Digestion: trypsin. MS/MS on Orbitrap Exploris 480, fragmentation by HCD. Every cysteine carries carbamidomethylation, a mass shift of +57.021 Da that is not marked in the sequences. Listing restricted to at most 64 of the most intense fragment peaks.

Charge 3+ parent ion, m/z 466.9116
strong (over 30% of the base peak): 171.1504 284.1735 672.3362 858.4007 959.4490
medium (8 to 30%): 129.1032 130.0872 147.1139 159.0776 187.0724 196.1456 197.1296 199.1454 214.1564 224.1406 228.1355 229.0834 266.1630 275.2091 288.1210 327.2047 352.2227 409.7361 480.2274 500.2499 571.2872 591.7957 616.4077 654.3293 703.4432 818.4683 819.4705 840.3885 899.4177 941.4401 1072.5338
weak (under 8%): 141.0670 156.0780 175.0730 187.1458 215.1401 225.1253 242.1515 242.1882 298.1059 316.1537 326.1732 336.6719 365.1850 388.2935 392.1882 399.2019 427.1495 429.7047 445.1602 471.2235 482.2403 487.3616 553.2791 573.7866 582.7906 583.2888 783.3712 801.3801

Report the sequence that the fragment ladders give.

The precursor, m/z 466.9116 with charge state 3+, has neutral mass 1397.713 Da.

y ions in order from the C-terminus, measured from water plus a proton (19.018):
y1 147.1139: +128.0961 = K
y2 284.1735: +137.0596 = H
y3 399.2019: +115.0284 = D
y4 500.2499: +101.0480 = T
y5 571.2872: +71.0373 = A
y6 672.3362: +101.0490 = T
y7 801.3801: +129.0439 = E
y8 858.4007: +57.0206 = G
y9 959.4490: +101.0483 = T
y10 1072.5338: +113.0848 = L/I
MH+ - last y ion: 326.19 = an open gap

Reading from the N-terminal end, the b series starts at a proton (1.007):
b2 199.1454: +198.1381 = maybe V + V
b3 327.2047: +128.0593 = Q

Putting the steps together: <gap 198.1381>QLTGETATDHK. This is not a full sequence. Leu and Ile weigh the same, so both are written L.

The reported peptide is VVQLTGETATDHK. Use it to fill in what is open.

VV weighs 198.137, for the gap of 198.1381.
Whole peptide: calculated 1397.715 Da, measured 1397.713.

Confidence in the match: 99%
Peak assignments: y(1) at 147.1139; y(2) at 284.1735; y(3) at 399.2019; y(4) at 500.2499; y(5) at 571.2872; y(6) at 672.3362; y(6)(2+) at 336.6719; y(7) at 801.3801; y(8) at 858.4007; y(8)(2+) at 429.7047; y(9) at 959.4490; y(9)(2+) at 480.2274; y(10) at 1072.5338; b(2) at 199.1454; b(3) at 327.2047; y(1)-H2O at 129.1032; y(1)-NH3 at 130.0872; y(2)-H2O at 266.1630; y(4)-H2O at 482.2403; y(5)-H2O at 553.2791; y(6)-H2O at 654.3293; y(7)-H2O at 783.3712; y(7)-H2O(2+) at 392.1882; y(8)-H2O at 840.3885; y(9)-H2O at 941.4401; y(9)-H2O(2+) at 471.2235; y(11)-H2O(2+) at 591.7957; a(2) at 171.1504; int(TG-H2O) at 141.0670; int(TG) at 159.0776; int(GE) at 187.0724; int(LT-CO) at 187.1458; int(LT-H2O) at 197.1296; int(QL-CO) at 214.1564; int(LT) at 215.1401; int(VQ) at 228.1355; int(QL) at 242.1515; int(TGE) at 288.1210